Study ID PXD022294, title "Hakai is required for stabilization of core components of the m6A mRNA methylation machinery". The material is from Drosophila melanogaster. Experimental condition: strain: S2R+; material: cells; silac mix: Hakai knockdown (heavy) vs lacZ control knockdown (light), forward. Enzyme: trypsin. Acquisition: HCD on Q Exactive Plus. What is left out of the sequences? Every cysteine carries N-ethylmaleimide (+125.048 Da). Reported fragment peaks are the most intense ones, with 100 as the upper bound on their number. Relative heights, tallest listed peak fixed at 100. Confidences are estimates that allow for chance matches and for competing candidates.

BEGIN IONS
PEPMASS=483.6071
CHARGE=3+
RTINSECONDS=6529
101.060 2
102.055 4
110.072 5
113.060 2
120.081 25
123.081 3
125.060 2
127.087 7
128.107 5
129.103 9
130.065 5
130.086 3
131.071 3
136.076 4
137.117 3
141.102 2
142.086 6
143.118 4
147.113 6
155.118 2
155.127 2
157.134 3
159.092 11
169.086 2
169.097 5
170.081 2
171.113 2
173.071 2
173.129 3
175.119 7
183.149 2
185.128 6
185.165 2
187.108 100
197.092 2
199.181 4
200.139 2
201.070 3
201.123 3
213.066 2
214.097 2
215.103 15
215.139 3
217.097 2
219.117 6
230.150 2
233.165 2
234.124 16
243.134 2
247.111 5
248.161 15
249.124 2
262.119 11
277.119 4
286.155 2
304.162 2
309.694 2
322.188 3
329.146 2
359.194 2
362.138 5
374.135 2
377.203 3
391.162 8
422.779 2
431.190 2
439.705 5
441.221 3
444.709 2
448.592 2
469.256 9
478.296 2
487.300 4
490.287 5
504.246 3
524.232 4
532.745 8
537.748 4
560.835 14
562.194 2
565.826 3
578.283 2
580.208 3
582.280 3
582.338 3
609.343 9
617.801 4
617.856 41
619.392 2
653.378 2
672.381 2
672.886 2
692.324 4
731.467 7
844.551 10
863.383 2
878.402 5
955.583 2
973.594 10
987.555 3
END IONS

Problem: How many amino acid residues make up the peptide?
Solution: Residue count: 12.

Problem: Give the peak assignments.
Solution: 147.11 [y1] | 248.16 [y2] | 377.20 [y3] | 490.29 [y4] | 309.69 [y5++] | 731.47 [y6] | 844.55 [y7] | 422.78 [y7++] | 973.59 [y8] | 487.30 [y8++] | 560.84 [y9++] | 617.86 [y10++] | 215.10 [b2] | 329.15 [b3] | 129.10 [y1-H2O] | 130.09 [y1-NH3] | 230.15 [y2-H2O] | 359.19 [y3-H2O] | 955.58 [y8-H2O] | 478.30 [y8-H2O++] | 609.34 [y10-NH3++] | 197.09 [b2-H2O] | 187.11 [a2] | 215.14 [int. EL-CO] | 234.12 [int. NF-CO] | 243.13 [int. EL] | 249.12 [int. FE-CO] | 262.12 [int. NF] | 277.12 [int. FE] | 391.16 [int. NFE] | 504.25 [int. NFEL] | 102.06 [imm. E] | 120.08 [imm. F]

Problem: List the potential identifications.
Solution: DVNFELIKIETK (prob. 0.99)

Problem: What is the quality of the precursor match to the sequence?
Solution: Using the theoretical m/z of 483.6047, one obtains an error of +5.0 ppm.

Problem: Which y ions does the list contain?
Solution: y1, y2, y3, y4, y5, y6, y7, y8, y9 and y10.